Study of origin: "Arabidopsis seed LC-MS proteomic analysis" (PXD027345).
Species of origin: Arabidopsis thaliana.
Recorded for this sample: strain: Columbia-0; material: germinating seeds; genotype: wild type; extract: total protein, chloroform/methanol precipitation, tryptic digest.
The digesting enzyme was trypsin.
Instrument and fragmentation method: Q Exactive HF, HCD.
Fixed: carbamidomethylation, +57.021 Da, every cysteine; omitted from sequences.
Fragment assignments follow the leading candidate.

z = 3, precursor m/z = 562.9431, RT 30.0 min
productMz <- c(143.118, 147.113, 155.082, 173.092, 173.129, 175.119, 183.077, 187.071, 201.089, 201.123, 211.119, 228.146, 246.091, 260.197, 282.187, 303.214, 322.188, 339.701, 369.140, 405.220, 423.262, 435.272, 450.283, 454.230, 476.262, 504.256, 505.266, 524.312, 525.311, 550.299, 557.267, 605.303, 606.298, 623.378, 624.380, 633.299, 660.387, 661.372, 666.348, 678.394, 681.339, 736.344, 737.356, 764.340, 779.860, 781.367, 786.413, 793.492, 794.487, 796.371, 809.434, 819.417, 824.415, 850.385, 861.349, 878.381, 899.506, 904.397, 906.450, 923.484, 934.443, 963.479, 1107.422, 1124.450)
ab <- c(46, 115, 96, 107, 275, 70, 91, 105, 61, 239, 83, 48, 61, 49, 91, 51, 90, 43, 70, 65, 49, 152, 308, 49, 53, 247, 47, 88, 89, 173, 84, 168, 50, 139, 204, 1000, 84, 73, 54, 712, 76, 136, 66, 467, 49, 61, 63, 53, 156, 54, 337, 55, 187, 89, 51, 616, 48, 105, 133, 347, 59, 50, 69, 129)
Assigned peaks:
147.113 → y1+
211.119 → b2-NH3+
228.146 → b2+
246.091 → MN internal
282.187 → y4++
303.214 → y2+
339.701 → y5++
405.220 → y6++
450.283 → y3+
476.262 → a4+
504.256 → b4+
557.267 → precursor-NH3+++
605.303 → a5+
633.299 → b5+
660.387 → y5-H2O+
661.372 → y5-NH3+
678.394 → y5+
736.344 → a6+
764.340 → b6+
809.434 → y6+
850.385 → a7+
861.349 → b7-NH3+
878.381 → b7+
906.450 → y7-NH3+
923.484 → y7+
1107.422 → b9-NH3+
1124.450 → b9+
Possible sequences:
#1 ARFEEMNMDLFRK: 99%
Modifications: none
Chemical formula: C73H115N21O21S2
Calculated mass: 1685.8018 Da
Precursor mass error: +3.4 ppm
Matched intensity: 62%
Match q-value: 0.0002
Stretches of unproven order: A1-R2, F3-E4